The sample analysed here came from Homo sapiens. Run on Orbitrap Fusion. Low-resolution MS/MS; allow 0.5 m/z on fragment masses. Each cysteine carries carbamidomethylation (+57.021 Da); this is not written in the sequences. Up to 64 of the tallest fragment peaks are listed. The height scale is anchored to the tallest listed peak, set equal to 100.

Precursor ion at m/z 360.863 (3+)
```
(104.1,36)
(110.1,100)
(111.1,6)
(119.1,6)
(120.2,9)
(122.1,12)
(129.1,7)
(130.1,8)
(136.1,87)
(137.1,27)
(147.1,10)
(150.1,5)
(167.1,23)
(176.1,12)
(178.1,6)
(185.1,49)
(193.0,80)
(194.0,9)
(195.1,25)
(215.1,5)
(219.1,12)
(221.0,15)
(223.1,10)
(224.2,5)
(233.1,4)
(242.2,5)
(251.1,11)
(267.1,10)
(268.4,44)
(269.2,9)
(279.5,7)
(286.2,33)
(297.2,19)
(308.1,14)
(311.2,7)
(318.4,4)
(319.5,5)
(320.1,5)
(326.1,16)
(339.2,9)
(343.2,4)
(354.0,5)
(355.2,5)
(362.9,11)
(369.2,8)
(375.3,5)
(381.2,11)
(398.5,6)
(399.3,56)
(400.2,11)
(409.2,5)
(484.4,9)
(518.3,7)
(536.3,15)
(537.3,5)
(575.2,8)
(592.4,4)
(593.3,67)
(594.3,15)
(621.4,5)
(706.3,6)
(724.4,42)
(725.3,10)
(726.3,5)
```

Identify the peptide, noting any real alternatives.
K(+8.01)GYMGHLTR(+10.01) (firm, 99%)

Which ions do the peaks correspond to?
{"M immonium": 104.1, "H immonium": 110.1, "Y immonium": 136.1, "y1-H2O": 167.1, "b2-H2O": 176.1, "y1": 185.1, "y4++": 268.4, "y2": 286.2, "y5++": 297.2, "b3-H2O": 339.2, "y6++": 362.9, "y3-H2O": 381.2, "y3": 399.3, "y3 13C": 400.2, "y4-H2O": 518.3, "y4": 536.3, "y4 13C": 537.3, "y5": 593.3, "y5 13C": 594.3, "y6": 724.4, "y6 13C": 725.3}

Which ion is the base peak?
mz=110.1; ion=H immonium; description=the immonium ion of histidine

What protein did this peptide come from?
Serine/threonine-protein phosphatase 6 regulatory subunit 1 (PPP6R1, Q9UPN7), residues 461 to 469.

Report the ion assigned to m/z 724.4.
The ion y6 gives the peak at m/z 724.4; it corresponds to the last 6 residues (MGHLTR), charge 1+.